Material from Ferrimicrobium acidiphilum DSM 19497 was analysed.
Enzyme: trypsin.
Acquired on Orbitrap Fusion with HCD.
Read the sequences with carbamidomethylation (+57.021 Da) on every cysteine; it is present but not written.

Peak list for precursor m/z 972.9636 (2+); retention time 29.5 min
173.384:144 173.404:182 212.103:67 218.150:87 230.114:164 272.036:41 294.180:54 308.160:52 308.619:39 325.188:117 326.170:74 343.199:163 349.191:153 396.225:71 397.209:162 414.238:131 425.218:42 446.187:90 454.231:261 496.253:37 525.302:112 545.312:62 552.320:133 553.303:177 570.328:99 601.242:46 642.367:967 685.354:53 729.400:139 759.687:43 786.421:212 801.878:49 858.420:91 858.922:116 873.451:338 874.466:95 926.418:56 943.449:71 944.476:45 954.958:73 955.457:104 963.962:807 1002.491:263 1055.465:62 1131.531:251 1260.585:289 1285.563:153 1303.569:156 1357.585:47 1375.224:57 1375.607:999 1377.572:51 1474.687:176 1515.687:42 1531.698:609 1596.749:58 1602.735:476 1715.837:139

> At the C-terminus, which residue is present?
Lysine, written K.

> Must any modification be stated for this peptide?
No, none to report.

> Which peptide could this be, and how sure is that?
QTLAGVDEEESGSPPVMAK
ID confidence: 0.99

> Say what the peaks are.
212.103 is b2-H2O | 218.150 is y2 | 230.114 is b2 | 294.180 is internal PPV | 325.188 is b3-H2O | 326.170 is b3-NH3 | 343.199 is b3 | 349.191 is y3 | 396.225 is b4-H2O | 397.209 is b4-NH3 | 414.238 is b4 | 454.231 is b5-NH3 | 545.312 is y5 | 552.320 is b6-H2O | 553.303 is b6-NH3 | 570.328 is b6 | 642.367 is y6 | 685.354 is b7 | 729.400 is y7 | 786.421 is y8 | 801.878 is y16++ | 858.420 is y17++ | 858.922 is y17++ M+1 | 873.451 is y9 | 926.418 is b9-NH3 | 943.449 is b9 | 963.962 is precursor-H2O++ | 1002.491 is y10 | 1055.465 is b10-NH3 | 1131.531 is y11 | 1260.585 is y12 | 1285.563 is b13-H2O | 1303.569 is b13 | 1357.585 is y13-H2O | 1375.607 is y13 | 1474.687 is y14 | 1531.698 is y15 | 1596.749 is b16 | 1602.735 is y16 | 1715.837 is y17

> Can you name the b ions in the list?
b2, b3, b4, b6, b7, b9, b13 and b16.